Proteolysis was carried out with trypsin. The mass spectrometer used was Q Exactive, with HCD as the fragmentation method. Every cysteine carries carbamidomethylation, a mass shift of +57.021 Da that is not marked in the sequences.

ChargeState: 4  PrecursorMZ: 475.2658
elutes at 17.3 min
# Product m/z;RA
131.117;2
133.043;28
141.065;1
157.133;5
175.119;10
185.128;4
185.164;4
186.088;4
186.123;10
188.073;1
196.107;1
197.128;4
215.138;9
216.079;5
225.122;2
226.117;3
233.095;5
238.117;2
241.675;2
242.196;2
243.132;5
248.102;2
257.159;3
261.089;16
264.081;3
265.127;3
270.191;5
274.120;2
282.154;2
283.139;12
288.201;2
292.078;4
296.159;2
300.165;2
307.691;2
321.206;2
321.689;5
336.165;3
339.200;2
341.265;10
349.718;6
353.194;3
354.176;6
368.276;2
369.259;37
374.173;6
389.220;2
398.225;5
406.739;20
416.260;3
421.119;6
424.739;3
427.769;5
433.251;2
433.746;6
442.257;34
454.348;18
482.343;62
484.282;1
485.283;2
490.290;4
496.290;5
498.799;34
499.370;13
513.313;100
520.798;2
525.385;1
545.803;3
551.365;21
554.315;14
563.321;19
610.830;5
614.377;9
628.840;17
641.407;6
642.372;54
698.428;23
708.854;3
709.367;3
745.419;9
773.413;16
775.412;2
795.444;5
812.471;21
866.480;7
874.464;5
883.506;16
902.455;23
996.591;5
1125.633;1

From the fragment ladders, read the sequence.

From precursor m/z 475.2658 and charge 4+, the neutral mass comes to 1897.034 Da.

y ladder from the C-terminus, baseline water + proton = 19.018:
y1 175.119: +156.101 = R
y2 288.201: +113.082 = L/I
y3 416.260: +128.059 = Q
y4 513.313: +97.053 = P
y5 641.407: +128.094 = K
y6 698.428: +57.021 = G
y7 812.471: +114.043 = N
y8 883.506: +71.035 = A
y9 996.591: +113.085 = L/I
y10 1125.633: +129.042 = E
The last y ion falls 772.41 short of MH+, which corresponds to an unresolved gap

b series (read from the N-terminus; start 1.007, a proton):
b2 270.191: +269.184 = tentatively L/I + R, order unknown
b3 369.259: +99.068 = V
b4 482.343: +113.084 = L/I
b5 642.372: +160.029 = C(+57.02)
b6 773.413: +131.041 = M
b7 902.455: +129.042 = E

Together the steps give {269.184}VLCMELANGKPQLR, with each open stretch written as its mass. Leu and Ile weigh the same, so both are written L.

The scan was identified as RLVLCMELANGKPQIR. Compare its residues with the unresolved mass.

Gap 269.184 -> RL (269.185)
Peptide mass: 1897.039 Da (calculated).

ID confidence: high, 99%
Assigned peaks: 133.043 is imm(C(cam)), 157.133 is internal LA-28, 175.119 is y1, 185.128 is internal LA, 186.088 is internal AN, 186.123 is internal GK, 215.138 is internal EL-28, 225.122 is internal EL-18, 226.117 is internal PQ, 233.095 is internal ME-28, 241.675 is b4(2+), 242.196 is a2, 243.132 is internal EL, 257.159 is y4(2+), 261.089 is internal ME, 264.081 is internal CM-28, 270.191 is b2, 274.120 is internal LC, 288.201 is y2, 292.078 is internal CM, 300.165 is internal NGK, 321.206 is y5(2+), 321.689 is b5(2+), 339.200 is internal PQI, 341.265 is a3, 349.718 is y6(2+), 369.259 is b3, 374.173 is internal MEL, 398.225 is y7-17(2+), 406.739 is y7(2+), 416.260 is y3, 421.119 is internal CME, 433.746 is y8-17(2+), 442.257 is y8(2+), 454.348 is a4, 482.343 is b4, 490.290 is y9-17(2+), 496.290 is y4-17, 498.799 is y9(2+), 513.313 is y4, 554.315 is y10-18(2+), 563.321 is y10(2+), 614.377 is a5, 628.840 is y11(2+), 641.407 is y5, 642.372 is b5, 698.428 is y6, 708.854 is y12(2+), 745.419 is a6, 773.413 is b6, 795.444 is y7-17, 812.471 is y7, 866.480 is y8-17, 874.464 is a7, 883.506 is y8, 902.455 is b7, 996.591 is y9, 1125.633 is y10